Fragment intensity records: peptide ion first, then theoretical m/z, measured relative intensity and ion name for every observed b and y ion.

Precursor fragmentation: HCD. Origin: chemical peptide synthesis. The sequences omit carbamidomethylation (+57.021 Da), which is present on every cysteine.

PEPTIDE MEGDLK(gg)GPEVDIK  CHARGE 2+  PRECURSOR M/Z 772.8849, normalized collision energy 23
147.113 10 y1
260.197 34 y2
261.090 12 b2
318.112 3 b3
375.224 15 y3
433.139 14 b4
474.292 6 y4
500.277 1 y8^2
546.223 11 b5
556.819 6 y9^2
603.335 1 y5
614.333 4 y10^2
642.843 40 y11^2
699.832 2 b12^2
700.388 13 y6
707.365 12 y12^2
757.409 100 y7
788.361 64 b6
845.382 10 b7
999.547 34 y8
1071.478 6 b9
1112.631 12 y9
1170.546 12 b10
1227.658 3 y10
1284.679 14 y11
1285.573 26 b11
1398.657 9 b12
1413.722 2 y12

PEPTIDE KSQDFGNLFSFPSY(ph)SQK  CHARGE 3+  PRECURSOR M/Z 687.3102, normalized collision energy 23
147.113 3 y1
362.203 2 y3
389.180 2 b7^2
395.163 60 y6^2
445.722 9 b8^2
468.697 20 y7^2
512.213 3 y8^2
519.256 6 b9^2
562.772 9 b10^2
585.747 5 y9^2
606.288 1 b5
636.306 2 b11^2
692.265 6 y5
777.353 16 b7
789.318 100 y6
890.437 29 b8
922.898 3 y15^2
936.386 10 y7
1023.418 28 y8
1037.505 10 b9
1124.537 14 b10
1170.487 5 y9
1271.605 14 b11

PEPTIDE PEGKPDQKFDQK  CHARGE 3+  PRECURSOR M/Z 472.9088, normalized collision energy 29
147.113 39 y1
227.103 52 b2
275.171 59 y2
284.124 13 b3
312.653 17 b6^2
390.198 10 y3
397.214 16 y6^2
412.219 26 b4
440.730 18 b8^2
503.254 34 y8^2
514.264 12 b9^2
537.267 29 y4
567.301 7 y9^2
571.777 100 b10^2
595.812 50 y10^2
624.299 42 b6
635.807 6 b11^2
660.333 67 y11^2
665.362 16 y5
752.357 8 b7
793.420 10 y6
908.447 6 y7
1005.500 43 y8

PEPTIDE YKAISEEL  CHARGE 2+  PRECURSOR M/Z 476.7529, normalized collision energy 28
132.102 100 y1
261.145 13 y2
292.166 28 b2
346.684 3 b6^2
363.203 18 b3
411.206 4 b7^2
476.287 22 b4
477.219 6 y4
563.319 8 b5
692.361 40 b6
789.435 9 y7
821.404 52 b7

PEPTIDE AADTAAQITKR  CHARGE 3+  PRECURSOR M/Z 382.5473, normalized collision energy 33
143.081 44 b2
175.119 47 y1
258.108 5 b3
259.176 1 y4^2
303.214 11 y2
323.206 5 y5^2
358.724 27 y6^2
359.156 10 b4
394.243 17 y7^2
404.262 51 y3
430.193 2 b5
444.767 12 y8^2
502.280 11 y9^2
517.346 73 y4
537.799 3 y10^2
645.404 78 y5
716.441 100 y6
787.478 64 y7
888.526 7 y8

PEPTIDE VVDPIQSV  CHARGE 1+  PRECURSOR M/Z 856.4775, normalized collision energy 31
118.086 20 y1
199.144 13 b2
314.171 48 b3
333.177 62 y3
411.224 61 b4
446.261 6 y4
524.308 36 b5
543.314 100 y5
652.366 24 b6
658.341 17 y6
739.398 13 b7

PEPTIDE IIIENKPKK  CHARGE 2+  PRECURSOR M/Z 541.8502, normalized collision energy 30
147.113 13 y1
227.175 63 b2
340.259 4 b3
356.224 10 b6^2
372.261 12 y3
428.766 27 y7^2
469.302 5 b4
485.308 24 y8^2
614.398 28 y5
711.440 6 b6
743.441 24 y6
856.525 100 y7
969.609 13 y8

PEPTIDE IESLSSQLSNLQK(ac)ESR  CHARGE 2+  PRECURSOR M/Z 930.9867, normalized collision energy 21
175.119 8 y1
243.134 7 b2
262.151 23 y2
330.166 12 b3
391.194 28 y3
443.250 8 b4
530.282 11 b5
561.299 35 y4
617.314 2 b6
689.358 44 y5
709.865 6 y12^2
745.373 23 b7
766.407 12 y13^2
802.442 16 y6
809.923 45 y14^2
858.457 29 b8
874.445 3 y15^2
916.485 35 y7
945.489 9 b9
1003.517 100 y8
1059.532 7 b10
1116.601 49 y9
1172.616 22 b11
1244.659 25 y10
1300.674 13 b12
1331.691 31 y11
1418.723 38 y12
1470.780 10 b13
1531.807 6 y13
1618.839 5 y14
1686.854 3 b15

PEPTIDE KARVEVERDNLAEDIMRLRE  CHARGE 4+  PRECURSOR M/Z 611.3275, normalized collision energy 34
148.060 25 y1
409.239 100 y6^2
466.753 12 y7^2
542.299 12 b9^2
544.283 6 y13^3
584.352 6 b5
599.320 6 b10^2
620.320 12 y15^3
680.356 12 y11^2
691.381 6 b12^2
737.870 6 y12^2
755.902 12 b13^2
813.416 75 b14^2

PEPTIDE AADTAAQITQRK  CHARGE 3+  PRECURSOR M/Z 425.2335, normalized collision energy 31
143.081 67 b2
147.113 12 y1
258.108 12 b3
266.664 3 y4^2
303.214 8 y2
323.206 4 y5^2
359.156 27 b4
387.235 13 y6^2
422.754 43 y7^2
430.193 7 b5
431.272 16 y3
458.272 52 y8^2
501.230 1 b6
508.796 54 y9^2
532.320 80 y4
566.309 100 y10^2
601.828 44 y11^2
645.404 68 y5
773.463 54 y6
844.500 45 y7
915.537 19 y8

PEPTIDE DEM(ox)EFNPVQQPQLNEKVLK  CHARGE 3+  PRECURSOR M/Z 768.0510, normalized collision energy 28
147.113 21 y1
245.077 16 b2
260.197 15 y2
359.265 6 y3
392.112 23 b3
487.360 5 y4
521.155 23 b4
534.824 28 y9^2
598.854 6 y10^2
662.883 10 y11^2
668.223 10 b5
712.417 5 y12^2
730.446 6 y6
760.943 100 y13^2
782.266 13 b6
817.965 54 y14^2
843.530 7 y7
891.499 30 y15^2
956.020 23 y16^2
1029.538 15 y17^2
1068.641 65 y9
1196.700 7 y10
1324.758 6 y11

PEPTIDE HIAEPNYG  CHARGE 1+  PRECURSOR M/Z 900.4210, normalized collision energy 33
239.103 3 y2
251.150 100 b2
322.187 38 b3
353.146 4 y3
450.198 56 y4
451.230 86 b4
579.241 2 y5
662.326 5 b6
825.389 5 b7